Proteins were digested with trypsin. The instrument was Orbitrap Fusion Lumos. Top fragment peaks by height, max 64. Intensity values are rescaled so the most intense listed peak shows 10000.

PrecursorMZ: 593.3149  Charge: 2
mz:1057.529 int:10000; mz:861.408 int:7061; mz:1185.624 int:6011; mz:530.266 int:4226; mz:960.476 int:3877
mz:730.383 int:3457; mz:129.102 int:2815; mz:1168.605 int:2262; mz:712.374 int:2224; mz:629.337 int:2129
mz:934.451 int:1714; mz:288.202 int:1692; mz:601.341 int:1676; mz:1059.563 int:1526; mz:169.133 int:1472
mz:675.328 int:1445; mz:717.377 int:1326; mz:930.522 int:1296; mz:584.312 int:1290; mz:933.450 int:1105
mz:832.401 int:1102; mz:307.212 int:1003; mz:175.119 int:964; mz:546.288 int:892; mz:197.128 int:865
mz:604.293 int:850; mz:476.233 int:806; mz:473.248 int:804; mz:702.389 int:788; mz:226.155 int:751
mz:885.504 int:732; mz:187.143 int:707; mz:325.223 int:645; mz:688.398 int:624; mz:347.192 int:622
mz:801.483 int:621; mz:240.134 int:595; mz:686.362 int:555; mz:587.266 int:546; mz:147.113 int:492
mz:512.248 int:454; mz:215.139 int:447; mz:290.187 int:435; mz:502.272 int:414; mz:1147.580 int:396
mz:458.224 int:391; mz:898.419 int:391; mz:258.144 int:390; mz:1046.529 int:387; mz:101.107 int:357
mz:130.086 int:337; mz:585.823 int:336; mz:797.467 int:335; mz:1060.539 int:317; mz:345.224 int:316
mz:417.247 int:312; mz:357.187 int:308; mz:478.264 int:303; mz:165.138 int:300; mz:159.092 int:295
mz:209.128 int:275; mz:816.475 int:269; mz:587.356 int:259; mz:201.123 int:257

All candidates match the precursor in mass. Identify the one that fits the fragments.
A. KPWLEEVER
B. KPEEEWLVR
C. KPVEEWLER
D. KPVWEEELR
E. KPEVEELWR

D, i.e. KPVWEEELR. Matches among the b and y ions: 4 for A, 5 for B, 7 for C, 10 for D and 4 for E.

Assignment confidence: 99%
Fragment assignments:
  175.12 y1+
  288.20 y2+
  417.25 y3+
  546.29 y4+
  675.33 y5+
  861.41 y6+
  960.48 y7+
  1057.53 y8+
  226.16 b2+
  325.22 b3+
  209.13 b2-NH3+
  307.21 b3-H2O+
  101.11 a1+
  584.31 precursor-H2O++
  1185.62 precursor+
  512.25 int(PVWE)
  159.09 imm. W